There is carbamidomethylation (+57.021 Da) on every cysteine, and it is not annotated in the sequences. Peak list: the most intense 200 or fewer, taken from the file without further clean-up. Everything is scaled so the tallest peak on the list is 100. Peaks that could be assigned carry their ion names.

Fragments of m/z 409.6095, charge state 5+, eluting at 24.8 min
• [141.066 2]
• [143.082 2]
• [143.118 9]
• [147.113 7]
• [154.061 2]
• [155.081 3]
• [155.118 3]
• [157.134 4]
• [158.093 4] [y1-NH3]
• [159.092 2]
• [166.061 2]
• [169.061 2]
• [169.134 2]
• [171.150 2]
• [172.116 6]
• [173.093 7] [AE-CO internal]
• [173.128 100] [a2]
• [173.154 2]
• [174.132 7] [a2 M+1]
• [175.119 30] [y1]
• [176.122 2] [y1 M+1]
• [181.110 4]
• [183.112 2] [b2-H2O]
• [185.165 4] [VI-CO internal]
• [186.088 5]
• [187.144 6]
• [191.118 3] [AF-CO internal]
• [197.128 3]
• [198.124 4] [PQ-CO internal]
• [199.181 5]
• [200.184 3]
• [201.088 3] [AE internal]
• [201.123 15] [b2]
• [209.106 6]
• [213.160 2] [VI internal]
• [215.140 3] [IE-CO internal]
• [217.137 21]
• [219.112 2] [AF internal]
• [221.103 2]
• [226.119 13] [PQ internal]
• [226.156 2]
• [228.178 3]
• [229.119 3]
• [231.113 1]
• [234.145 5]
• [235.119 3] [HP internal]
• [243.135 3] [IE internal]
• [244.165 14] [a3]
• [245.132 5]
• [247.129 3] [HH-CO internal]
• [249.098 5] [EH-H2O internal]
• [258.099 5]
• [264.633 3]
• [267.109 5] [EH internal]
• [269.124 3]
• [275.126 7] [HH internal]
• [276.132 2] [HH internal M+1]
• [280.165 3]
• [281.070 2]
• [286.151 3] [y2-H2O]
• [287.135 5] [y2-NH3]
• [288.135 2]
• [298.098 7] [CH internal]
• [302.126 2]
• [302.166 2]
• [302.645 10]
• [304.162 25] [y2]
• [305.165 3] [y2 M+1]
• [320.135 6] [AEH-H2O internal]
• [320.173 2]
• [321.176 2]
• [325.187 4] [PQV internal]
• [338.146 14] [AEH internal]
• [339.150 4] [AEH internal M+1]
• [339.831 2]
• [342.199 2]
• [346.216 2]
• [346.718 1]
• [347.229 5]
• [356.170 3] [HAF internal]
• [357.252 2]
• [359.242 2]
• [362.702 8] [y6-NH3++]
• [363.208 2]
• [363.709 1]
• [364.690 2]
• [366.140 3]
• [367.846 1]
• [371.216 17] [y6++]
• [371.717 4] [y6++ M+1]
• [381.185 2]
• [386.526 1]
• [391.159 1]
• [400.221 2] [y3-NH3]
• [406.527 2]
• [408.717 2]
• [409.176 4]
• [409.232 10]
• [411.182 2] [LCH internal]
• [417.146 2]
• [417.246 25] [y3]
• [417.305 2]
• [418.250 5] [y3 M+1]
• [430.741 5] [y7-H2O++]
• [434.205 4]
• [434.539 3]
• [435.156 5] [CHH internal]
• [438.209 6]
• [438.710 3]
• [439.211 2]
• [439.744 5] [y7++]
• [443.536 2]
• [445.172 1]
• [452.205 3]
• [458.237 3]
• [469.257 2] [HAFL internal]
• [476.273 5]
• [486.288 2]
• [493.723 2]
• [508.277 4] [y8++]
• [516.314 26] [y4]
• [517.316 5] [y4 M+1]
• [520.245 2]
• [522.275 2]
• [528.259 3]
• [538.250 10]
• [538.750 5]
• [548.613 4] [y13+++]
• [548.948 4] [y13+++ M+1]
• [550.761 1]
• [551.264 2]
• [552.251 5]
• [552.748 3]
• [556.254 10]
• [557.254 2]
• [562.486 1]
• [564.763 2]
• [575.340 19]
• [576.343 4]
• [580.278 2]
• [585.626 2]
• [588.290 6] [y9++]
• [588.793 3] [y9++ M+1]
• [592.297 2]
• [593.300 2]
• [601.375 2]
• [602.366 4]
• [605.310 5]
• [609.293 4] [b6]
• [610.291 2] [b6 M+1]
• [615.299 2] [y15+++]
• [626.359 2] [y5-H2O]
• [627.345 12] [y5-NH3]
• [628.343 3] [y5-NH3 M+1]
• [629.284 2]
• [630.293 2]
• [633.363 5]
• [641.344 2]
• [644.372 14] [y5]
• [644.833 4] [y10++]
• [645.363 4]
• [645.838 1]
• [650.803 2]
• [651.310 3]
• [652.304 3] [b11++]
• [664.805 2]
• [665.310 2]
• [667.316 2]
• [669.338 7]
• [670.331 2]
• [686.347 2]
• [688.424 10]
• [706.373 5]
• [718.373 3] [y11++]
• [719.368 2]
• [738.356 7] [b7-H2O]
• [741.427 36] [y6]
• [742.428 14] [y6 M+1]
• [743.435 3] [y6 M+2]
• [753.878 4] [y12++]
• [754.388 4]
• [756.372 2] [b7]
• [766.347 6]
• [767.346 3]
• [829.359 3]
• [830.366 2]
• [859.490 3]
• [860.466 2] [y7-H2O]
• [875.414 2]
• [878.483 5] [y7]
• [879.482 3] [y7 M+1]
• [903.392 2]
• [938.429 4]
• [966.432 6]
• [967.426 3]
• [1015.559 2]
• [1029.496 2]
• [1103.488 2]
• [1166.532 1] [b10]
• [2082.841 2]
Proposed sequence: SLAEHAFLCHHPQVIER
Conf.: confident, 99%
Chemical formula: C90H138N28O25S | Explained intensity: 57% | Bond coverage: 14 of 16 | Taxon: Echinococcus multilocularis | Observed mass: 2043.011 Da
Apparently also in the isolation window: MLVELSK, charge 2, m/z 410.24; its peaks: 147.113 y1, 234.145 y2, 245.132 b2, 347.229 y3, 476.273 y4, 575.340 y5, 688.424 y6

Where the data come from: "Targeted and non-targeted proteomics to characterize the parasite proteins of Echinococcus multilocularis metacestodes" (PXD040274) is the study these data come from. Sample species: Echinococcus multilocularis. Recorded for this sample: material: metacestode vesicle tissue; method: nanoLC C18, Q Exactive, data-dependent label-free. Digested with trypsin. Fragmentation | HCD.